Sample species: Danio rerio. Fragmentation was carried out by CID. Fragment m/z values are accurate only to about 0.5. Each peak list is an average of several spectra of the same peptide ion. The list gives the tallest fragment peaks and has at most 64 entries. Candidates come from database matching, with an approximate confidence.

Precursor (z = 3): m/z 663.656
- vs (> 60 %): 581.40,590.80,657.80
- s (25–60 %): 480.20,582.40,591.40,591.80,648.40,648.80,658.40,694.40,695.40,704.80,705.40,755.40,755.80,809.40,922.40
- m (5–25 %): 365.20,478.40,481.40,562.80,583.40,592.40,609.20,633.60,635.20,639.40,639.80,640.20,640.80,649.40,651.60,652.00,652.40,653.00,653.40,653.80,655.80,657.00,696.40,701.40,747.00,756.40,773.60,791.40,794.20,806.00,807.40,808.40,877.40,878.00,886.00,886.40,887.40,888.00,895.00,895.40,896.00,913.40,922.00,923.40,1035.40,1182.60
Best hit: SLSSSM(+15.99)AEPEFLLTDFAK
Assignment confidence: confident
Formula: C88H137N19O31S | Calculated mass: 1987.9449 Da | Share of listed intensity explained: 47% | Order not fixed by the main ion series: S1-L2, S3-M6, A7-E8, P9-E10, F16-A17
Fragment annotation: y3 (365.20), y4 (480.20), y4 M+1 (481.40), y5 (581.40), y5 M+1 (582.40), y10++ (590.80), b6 (609.20), b12++ (648.40), precursor-H2O+++ (657.80), y6 (694.40), y6 M+1 (695.40), b13++ (704.80), b14++ (755.40), b8-H2O (791.40), y7 (807.40), b8 (809.40), y16++ (895.00), b17++ (922.00), b10 (1035.40), b11 (1182.60)